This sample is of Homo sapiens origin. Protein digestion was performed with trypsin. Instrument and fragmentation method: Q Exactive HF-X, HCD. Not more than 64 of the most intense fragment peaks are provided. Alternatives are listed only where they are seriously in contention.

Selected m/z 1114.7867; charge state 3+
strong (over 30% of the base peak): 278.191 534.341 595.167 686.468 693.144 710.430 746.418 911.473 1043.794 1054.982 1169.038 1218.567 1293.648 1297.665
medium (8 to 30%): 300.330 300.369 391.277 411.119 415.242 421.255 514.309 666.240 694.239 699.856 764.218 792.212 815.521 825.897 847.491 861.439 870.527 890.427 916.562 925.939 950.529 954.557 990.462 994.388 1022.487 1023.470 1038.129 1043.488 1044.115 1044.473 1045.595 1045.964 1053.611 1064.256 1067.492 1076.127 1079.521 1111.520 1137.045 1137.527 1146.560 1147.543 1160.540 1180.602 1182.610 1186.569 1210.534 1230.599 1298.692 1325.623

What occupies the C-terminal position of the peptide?
It is arginine (R).

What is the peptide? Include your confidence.
1. QDS[+79.9663]DS[+79.9663]DVVDIEEAEHDFM[+15.9949]GEAHPVVFSR[+6.0201] [very high, 99%]

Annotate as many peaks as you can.
415.242 → y3
514.309 → y4
699.856 → y12^2
710.430 → y6
825.897 → y14^2
847.491 → y7
890.427 → y15^2
925.939 → y16^2
990.462 → y17^2
1045.964 → y18-H2O^2
1054.982 → y18^2
1079.521 → y19-CH4SO^2
1111.520 → y19^2
1137.045 → y20-CH4SO^2
1169.038 → y20^2
1186.569 → y21-CH4SO^2
1218.567 → y21^2
1325.623 → y23^2